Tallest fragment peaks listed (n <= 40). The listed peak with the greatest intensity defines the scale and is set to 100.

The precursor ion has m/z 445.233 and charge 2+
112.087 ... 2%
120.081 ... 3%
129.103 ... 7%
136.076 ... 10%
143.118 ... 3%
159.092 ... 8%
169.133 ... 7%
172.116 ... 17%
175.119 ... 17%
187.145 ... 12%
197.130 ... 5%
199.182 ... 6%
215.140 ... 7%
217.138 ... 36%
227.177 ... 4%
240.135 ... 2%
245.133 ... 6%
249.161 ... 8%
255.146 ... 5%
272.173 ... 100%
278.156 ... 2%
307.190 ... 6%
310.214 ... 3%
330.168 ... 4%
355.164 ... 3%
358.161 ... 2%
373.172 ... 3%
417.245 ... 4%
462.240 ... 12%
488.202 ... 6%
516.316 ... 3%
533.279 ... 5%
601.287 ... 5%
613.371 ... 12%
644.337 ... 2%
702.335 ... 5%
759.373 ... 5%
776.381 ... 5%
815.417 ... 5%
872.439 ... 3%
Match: LGWAPSMK - 0.90
Mods: none
Molecular formula: C41H64N10O10S
Explained intensity: 13%
Bond coverage: 4 of 7
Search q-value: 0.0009
Stretches of unproven order: G2-W3, P5-S6, M7-K8
Assigned peaks:
462.240	y4
159.092	immonium W
129.103	y1-H2O
702.335	y6-NH3
776.381	y7
533.279	y5
143.118	a2
278.156	y2

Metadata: Peptides were generated by digestion with trypsin. MS/MS fragmentation: HCD.